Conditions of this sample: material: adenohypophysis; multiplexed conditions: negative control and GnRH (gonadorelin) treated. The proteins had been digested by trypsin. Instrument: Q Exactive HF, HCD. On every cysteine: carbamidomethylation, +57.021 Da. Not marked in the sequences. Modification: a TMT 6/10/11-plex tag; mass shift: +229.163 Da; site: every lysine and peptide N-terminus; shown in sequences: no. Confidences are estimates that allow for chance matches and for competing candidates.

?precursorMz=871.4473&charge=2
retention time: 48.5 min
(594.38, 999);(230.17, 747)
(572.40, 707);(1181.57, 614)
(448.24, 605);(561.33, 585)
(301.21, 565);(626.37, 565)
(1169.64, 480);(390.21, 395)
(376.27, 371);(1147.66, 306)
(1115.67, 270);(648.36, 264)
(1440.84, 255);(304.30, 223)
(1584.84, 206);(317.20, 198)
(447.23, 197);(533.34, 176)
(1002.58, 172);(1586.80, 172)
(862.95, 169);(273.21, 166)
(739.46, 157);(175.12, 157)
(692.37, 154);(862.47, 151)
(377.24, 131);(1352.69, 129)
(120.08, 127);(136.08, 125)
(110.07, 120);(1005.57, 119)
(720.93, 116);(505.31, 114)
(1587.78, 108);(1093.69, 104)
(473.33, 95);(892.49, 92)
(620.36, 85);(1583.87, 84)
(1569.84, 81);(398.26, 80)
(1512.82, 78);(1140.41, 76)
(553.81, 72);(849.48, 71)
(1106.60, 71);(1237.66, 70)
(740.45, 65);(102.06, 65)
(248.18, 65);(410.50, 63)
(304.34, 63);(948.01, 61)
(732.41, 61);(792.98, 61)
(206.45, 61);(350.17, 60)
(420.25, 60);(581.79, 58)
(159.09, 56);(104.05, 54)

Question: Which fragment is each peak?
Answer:
- 175.12: y1
- 390.21: y3
- 1181.57: y10
- 317.20: b1
- 448.24: b2
- 561.33: b3
- 892.49: b6
- 1005.57: b7
- 1106.60: b8
- 1237.66: b9
- 1352.69: b10
- 420.25: a2
- 533.34: a3
- 104.05: Imm-M
- 120.08: Imm-F
- 230.17: cleaved tag

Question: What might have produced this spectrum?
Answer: SMIPSFITMDQSR
Match probability: 0.99
Other possibilities: -